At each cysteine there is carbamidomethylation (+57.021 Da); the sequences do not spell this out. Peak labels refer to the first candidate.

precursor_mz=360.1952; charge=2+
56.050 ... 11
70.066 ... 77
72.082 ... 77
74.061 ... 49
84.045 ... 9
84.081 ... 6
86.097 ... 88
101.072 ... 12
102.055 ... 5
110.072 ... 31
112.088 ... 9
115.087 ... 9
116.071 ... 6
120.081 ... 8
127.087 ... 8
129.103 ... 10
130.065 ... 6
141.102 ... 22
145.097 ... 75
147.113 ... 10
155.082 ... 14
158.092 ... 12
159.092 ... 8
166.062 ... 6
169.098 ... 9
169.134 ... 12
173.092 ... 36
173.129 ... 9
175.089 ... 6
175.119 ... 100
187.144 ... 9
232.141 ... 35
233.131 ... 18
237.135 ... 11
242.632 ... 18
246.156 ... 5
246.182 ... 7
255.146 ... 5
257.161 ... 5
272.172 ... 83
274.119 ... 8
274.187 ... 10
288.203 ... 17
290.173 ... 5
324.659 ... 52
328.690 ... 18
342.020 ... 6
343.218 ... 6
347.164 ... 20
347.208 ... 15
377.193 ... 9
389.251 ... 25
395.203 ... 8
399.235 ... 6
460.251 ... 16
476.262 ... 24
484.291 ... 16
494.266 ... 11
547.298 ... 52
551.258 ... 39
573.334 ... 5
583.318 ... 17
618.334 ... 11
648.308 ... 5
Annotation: 175.12 [y1 +R] | 232.14 [y2 +G] | 547.30 [y5 +MAI] | 618.33 [y6 +A] | 173.09 [b2 +TA] | 158.09 [y1-NH3] | 399.24 [y4-NH3] | 155.08 [b2-H2O] | 74.06 [a1] | 145.10 [a2] | 86.10 [imm(L/I)] | 112.09 [imm(R-NH3)]
Plausible peptides:
1. TAMAIGR (probable, 90%)
Modified residues: none
Chemical formula: C29H54N10O9S
Calculated monoisotopic mass: 718.3796 Da
Mass error: -5.2 ppm
Intensity explained: 36%
Species: Frankia alni
Neutral mass: 718.376 Da
Residues the ladder does not order: M3-I5

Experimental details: Organism(s): Frankia alni ACN14a. The sample: strain: ACN14a. Protease: trypsin. MS used: Q Exactive.